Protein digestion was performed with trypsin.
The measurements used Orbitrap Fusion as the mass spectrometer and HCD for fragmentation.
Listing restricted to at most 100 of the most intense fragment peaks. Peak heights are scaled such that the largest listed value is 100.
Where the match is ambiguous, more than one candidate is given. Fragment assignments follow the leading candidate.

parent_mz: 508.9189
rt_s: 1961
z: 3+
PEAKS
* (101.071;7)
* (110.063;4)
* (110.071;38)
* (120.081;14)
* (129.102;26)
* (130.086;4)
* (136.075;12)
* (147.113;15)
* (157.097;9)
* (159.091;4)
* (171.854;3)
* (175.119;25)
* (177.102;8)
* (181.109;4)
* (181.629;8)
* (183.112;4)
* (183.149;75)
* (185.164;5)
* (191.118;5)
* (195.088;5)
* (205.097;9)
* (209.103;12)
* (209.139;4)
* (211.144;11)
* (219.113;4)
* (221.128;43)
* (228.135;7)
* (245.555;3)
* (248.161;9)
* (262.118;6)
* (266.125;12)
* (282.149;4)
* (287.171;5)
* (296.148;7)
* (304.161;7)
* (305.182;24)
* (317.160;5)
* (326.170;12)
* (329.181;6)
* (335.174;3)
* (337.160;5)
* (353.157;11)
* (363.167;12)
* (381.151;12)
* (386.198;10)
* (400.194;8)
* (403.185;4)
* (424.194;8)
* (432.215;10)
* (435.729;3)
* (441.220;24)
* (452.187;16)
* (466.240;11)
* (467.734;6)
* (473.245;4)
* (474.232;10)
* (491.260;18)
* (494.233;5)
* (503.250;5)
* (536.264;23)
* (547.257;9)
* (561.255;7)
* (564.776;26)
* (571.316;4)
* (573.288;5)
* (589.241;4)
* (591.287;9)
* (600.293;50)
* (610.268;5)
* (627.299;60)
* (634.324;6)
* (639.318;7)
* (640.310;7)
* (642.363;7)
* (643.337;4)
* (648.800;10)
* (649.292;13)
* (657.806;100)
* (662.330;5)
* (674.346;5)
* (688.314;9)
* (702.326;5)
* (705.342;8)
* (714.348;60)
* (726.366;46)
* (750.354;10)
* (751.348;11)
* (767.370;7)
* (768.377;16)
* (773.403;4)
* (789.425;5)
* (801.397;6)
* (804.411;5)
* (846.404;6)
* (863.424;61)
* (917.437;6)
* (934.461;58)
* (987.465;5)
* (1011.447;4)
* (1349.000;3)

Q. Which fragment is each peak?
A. 175.119 y1 | 304.161 y2 | 441.220 y3 | 627.299 y4 | 726.366 y5 | 863.424 y6 | 432.215 y6 2+ | 934.461 y7 | 467.734 y7 2+ | 536.264 y8 2+ | 564.776 y9 2+ | 600.293 y10 2+ | 657.806 y11 2+ | 714.348 y12 2+ | 211.144 b2 | 326.170 b3 | 591.287 b6 | 296.148 b6 2+ | 662.330 b7 | 400.194 b8 2+ | 424.194 y3-NH3 | 610.268 y4-NH3 | 846.404 y6-NH3 | 917.437 y7-NH3 | 648.800 y11-H2O 2+ | 649.292 y11-NH3 2+ | 705.342 y12-H2O 2+ | 183.149 a2 | 181.109 internal HA-CO | 195.088 internal GH | 209.103 internal HA | 266.125 internal AGH | 337.160 internal AGHA | 381.151 internal DAGH | 403.185 internal GHAH | 110.071 imm. H | 159.091 imm. W

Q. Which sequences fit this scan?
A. PLDAGHAHVWHER, secure, 99%

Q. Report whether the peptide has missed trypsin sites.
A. None present.

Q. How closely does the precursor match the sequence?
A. Theory gives m/z 508.9200; the error is then -2.2 ppm.